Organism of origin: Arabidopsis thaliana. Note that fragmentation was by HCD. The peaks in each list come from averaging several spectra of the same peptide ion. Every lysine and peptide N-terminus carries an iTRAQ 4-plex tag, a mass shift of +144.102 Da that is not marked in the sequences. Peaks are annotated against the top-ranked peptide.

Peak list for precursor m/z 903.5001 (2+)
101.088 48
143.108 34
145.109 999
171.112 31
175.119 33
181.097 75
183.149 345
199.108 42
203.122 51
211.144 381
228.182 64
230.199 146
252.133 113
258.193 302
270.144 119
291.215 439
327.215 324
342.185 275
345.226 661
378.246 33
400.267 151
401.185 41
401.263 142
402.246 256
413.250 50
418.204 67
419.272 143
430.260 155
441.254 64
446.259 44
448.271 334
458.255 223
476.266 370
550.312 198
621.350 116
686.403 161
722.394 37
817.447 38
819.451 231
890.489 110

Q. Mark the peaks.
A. 291.215: y(1); 419.272: y(2); 550.312: y(3); 621.350: y(4); 722.394: y(5); 819.451: y(6); 890.489: y(7); 258.193: b(1); 345.226: b(2); 476.266: b(3); 686.403: b(5); 817.447: b(6); 401.263: y(2)-H2O; 402.246: y(2)-NH3; 327.215: b(2)-H2O; 458.255: b(3)-H2O; 230.199: a(1); 448.271: a(3); 171.112: int VA; 181.097: int PT-H2O; 183.149: int PI-CO; 199.108: int PT; 211.144: int PI; 252.133: int APT-H2O; 270.144: int APT; 342.185: int MPI; 401.185: int PTAM; 441.254: int PIMV; 145.109: intact tag

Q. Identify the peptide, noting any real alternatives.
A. ISMPIMVAPTAMQK 0.99

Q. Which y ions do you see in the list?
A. y1, y2, y3, y4, y5, y6 and y7.

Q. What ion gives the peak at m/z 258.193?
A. You are looking at b(1) at m/z 258.193, which corresponds to the first residue (I), charge 1+.

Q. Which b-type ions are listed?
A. b1, b2, b3, b5 and b6.

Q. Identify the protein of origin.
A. Glycolate oxidase 1 (GLO1, Q9LRR9), residues 69 to 82.